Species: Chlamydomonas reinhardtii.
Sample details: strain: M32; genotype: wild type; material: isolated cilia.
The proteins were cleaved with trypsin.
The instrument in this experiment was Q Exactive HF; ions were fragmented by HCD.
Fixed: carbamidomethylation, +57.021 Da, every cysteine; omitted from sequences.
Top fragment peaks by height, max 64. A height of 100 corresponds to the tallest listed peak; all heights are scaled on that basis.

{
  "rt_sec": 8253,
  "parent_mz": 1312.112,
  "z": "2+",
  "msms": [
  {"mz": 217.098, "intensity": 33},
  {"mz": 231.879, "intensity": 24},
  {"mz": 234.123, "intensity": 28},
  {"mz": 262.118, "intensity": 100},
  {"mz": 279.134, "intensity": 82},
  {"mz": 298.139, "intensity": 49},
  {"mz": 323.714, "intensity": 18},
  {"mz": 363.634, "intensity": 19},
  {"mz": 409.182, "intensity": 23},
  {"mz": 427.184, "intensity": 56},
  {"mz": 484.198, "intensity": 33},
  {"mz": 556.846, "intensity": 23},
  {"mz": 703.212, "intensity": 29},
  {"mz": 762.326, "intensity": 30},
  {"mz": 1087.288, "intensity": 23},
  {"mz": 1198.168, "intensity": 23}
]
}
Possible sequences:
* FNFPAEEGGTPTSSQLVVHSCVPY | 60%
Peak labels:
b2: 262.118
y2: 279.134
internal-PAEE: 427.184
internal-PAE: 298.139
internal-VHSC: 484.198
y6: 762.326
a2: 234.123
b3: 409.182